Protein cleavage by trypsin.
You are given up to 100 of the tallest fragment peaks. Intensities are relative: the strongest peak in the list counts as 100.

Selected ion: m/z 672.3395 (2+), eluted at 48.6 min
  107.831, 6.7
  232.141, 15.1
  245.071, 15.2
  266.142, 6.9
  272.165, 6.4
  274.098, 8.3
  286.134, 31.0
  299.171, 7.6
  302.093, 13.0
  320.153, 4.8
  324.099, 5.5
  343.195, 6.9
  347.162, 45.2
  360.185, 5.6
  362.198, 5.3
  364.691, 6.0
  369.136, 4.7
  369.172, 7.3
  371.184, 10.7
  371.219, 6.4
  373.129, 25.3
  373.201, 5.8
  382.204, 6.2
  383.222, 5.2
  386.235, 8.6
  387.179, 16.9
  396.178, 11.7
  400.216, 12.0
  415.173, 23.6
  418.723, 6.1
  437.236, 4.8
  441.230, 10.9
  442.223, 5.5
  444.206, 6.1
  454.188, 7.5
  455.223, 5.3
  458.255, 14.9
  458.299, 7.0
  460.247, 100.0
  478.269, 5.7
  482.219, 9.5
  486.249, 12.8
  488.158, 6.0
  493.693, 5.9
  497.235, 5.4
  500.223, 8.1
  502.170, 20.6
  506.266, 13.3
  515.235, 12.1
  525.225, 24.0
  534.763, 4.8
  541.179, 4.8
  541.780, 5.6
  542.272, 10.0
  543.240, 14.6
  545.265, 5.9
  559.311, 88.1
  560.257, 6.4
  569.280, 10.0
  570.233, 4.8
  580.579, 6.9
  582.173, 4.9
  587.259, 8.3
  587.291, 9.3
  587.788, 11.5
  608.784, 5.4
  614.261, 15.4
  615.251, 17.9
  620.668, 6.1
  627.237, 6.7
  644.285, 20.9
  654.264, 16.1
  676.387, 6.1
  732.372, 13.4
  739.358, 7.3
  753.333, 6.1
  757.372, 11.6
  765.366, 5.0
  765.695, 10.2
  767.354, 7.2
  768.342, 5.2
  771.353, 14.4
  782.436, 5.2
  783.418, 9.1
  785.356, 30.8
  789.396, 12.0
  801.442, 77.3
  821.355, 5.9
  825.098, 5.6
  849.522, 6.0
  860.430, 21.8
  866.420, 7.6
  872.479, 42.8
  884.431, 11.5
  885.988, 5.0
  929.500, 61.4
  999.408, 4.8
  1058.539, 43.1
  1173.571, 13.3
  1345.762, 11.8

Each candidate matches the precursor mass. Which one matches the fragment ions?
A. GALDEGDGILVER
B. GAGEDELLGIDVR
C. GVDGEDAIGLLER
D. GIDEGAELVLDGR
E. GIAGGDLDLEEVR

D.

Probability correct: 0.99
Fragment assignments:
460.247: y4
559.311: y5
801.442: y7
929.500: y9
347.162: y3
1058.539: y10
872.479: y8
286.134: b3
785.356: b8
525.225: b6-H2O
415.173: b4
654.264: b7-H2O
232.141: y2
543.240: b6
1173.571: y11
757.372: a8
587.788: y11++ iso1
884.431: b9
587.291: y11++
783.418: y7-H2O
866.420: b9-H2O
454.188: b5-H2O
767.354: b8-H2O